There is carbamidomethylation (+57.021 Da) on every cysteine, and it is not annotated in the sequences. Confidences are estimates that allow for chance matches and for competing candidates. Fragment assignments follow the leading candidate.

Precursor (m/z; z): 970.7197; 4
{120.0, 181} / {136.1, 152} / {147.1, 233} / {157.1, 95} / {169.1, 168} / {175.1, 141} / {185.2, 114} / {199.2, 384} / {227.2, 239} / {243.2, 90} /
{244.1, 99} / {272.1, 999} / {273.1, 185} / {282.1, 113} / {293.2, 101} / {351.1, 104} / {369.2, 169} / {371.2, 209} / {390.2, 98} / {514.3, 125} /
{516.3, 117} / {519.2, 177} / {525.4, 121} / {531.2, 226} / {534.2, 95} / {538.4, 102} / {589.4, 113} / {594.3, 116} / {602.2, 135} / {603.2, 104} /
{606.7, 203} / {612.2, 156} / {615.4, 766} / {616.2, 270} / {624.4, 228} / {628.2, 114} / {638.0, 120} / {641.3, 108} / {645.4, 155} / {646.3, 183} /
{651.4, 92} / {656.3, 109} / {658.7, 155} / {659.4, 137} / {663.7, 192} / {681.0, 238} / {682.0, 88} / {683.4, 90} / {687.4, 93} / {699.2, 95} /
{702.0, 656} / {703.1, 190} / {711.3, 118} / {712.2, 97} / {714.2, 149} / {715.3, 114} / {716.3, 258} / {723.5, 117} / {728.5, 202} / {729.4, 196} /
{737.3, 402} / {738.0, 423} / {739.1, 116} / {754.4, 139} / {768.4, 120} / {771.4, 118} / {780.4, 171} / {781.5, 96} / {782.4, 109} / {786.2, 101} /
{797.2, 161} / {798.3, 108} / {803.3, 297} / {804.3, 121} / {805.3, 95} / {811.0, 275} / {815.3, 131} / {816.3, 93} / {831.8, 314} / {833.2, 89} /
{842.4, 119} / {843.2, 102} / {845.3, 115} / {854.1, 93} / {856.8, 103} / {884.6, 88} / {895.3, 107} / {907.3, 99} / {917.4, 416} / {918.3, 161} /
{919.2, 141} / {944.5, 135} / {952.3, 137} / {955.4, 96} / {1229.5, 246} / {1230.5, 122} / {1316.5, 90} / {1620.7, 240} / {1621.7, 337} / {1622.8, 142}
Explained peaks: 120.0 (F immonium), 136.1 (Y immonium), 175.1 (y(1)+), 199.2 (a(2)+), 227.2 (b(2)+), 272.1 (y(2)+), 371.2 (y(3)+), 390.2 (b(3)+), 519.2 (b(4)+), 531.2 (y(4)+), 602.2 (y(5)+), 615.4 (y(11)++), 638.0 (b(10)++), 658.7 (y(12)++), 699.2 (y(6)-NH3+), 702.0 (b(11)++), 716.3 (y(6)+), 737.3 (b(12)++), 803.3 (y(7)+), 804.3 (y(7)+ isotope), 811.0 (b(13)++), 917.4 (y(8)+), 918.3 (y(8)+ isotope), 1229.5 (y(11)+), 1230.5 (y(11)+ isotope), 1316.5 (y(12)+), 1620.7 (b(13)+)
Sequence: LLYEIQNRDEQAFPALSSSSVSQSPSQNSNACVPR, probability 99%
Modified residues: only the fixed ones
Chemical formula: C163H259N49O59S
Calculated monoisotopic mass: 3878.8493 Da
Explained intensity: 42%
Cleavages seen: 17 of 34
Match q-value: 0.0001
From protein: OTU domain-containing protein 4 (Otud4, B2RRE7)
Protein positions: 457-491
Precursor neutral mass: 3878.850 Da

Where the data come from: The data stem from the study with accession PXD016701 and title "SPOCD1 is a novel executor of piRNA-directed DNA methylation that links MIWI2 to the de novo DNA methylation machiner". In terms of species, the sample is from Mus musculus. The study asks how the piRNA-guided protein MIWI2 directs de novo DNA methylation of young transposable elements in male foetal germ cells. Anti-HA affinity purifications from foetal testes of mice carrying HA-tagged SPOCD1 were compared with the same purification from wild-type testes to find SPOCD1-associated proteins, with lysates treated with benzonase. The digest was prepared with trypsin. Peptides were fragmented with HCD and the spectra were recorded on Orbitrap Fusion Lumos. Fragment masses are of low resolution, good to about 0.5 m/z.